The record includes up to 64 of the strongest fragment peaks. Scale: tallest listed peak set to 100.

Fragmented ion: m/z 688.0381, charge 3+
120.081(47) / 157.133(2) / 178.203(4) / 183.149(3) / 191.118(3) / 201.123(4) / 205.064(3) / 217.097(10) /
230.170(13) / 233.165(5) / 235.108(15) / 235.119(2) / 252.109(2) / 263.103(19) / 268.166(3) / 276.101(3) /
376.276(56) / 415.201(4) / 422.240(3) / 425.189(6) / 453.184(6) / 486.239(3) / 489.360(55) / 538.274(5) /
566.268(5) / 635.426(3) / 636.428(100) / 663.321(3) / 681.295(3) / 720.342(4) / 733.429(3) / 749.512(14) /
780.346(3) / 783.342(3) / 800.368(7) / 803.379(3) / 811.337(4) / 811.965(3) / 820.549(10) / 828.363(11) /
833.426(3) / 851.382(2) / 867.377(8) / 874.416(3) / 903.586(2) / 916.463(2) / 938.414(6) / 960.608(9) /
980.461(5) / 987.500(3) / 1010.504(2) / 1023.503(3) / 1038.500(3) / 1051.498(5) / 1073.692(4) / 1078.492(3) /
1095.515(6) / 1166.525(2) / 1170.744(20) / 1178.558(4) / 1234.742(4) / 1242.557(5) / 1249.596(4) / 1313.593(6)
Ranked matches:
  FDLSNNHPLGM[Oxidation]AIFLK[TMT6plex] (prob. 0.99)
Modified residues: oxidation on M11 and a TMT 6/10/11-plex tag on K16 | Theoretical neutral mass: 2061.0920 Da | Intensity explained: 80% | Protein match: Fatty acid synthase (Fasn, P19096) | Order taken from the database: F1-D2, L3-H7, P8-L9
Explained peaks:
120.081(47) "Imm-F" / 157.133(2) "?" / 178.203(4) "?" / 183.149(3) "?" / 191.118(3) "?" / 201.123(4) "internal-LS" / 205.064(3) "internal-GM[Oxidation]" / 217.097(10) "?" /
230.170(13) "tag ion" / 233.165(5) "?" / 235.108(15) "a2" / 235.119(2) "internal-HP" / 252.109(2) "internal-NH" / 263.103(19) "b2" / 268.166(3) "internal-PLG" / 276.101(3) "internal-GM[Oxidation]A" /
376.276(56) "y1" / 415.201(4) "internal-PLGM[Oxidation]" / 422.240(3) "?" / 425.189(6) "?" / 453.184(6) "internal-SNNH" / 486.239(3) "internal-PLGM[Oxidation]A" / 489.360(55) "y2" / 538.274(5) "?" /
566.268(5) "?" / 635.426(3) "?" / 636.428(100) "y3" / 663.321(3) "?" / 681.295(3) "?" / 720.342(4) "?" / 733.429(3) "?" / 749.512(14) "y4" /
780.346(3) "?" / 783.342(3) "?" / 800.368(7) "a7" / 803.379(3) "?" / 811.337(4) "b7-NH3" / 811.965(3) "?" / 820.549(10) "y5" / 828.363(11) "b7" /
833.426(3) "?" / 851.382(2) "?" / 867.377(8) "?" / 874.416(3) "?" / 903.586(2) "y6-CH4SO" / 916.463(2) "?" / 938.414(6) "?" / 960.608(9) "y7-CH4SO" /
980.461(5) "?" / 987.500(3) "?" / 1010.504(2) "a9" / 1023.503(3) "?" / 1038.500(3) "b9" / 1051.498(5) "?" / 1073.692(4) "y8-CH4SO" / 1078.492(3) "b10-NH3" /
1095.515(6) "b10" / 1166.525(2) "?" / 1170.744(20) "y9-CH4SO" / 1178.558(4) "b11-CH4SO" / 1234.742(4) "y9" / 1242.557(5) "b11" / 1249.596(4) "b12-CH4SO" / 1313.593(6) "b12"

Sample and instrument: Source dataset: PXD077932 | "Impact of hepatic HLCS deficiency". Biological source: Mus musculus. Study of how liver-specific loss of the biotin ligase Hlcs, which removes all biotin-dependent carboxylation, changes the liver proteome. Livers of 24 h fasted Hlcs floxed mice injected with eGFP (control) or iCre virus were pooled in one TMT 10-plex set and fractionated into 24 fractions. Sample details: run type: fraction series; material: liver; genotype: Hlcs floxed; time: 24 h fasted; tmt mix: eGFP-injected control and iCre-injected Hlcs liver knockout; fraction: 10. Digested with trypsin. Peptides were fragmented with HCD and the spectra were recorded on Orbitrap Fusion Lumos.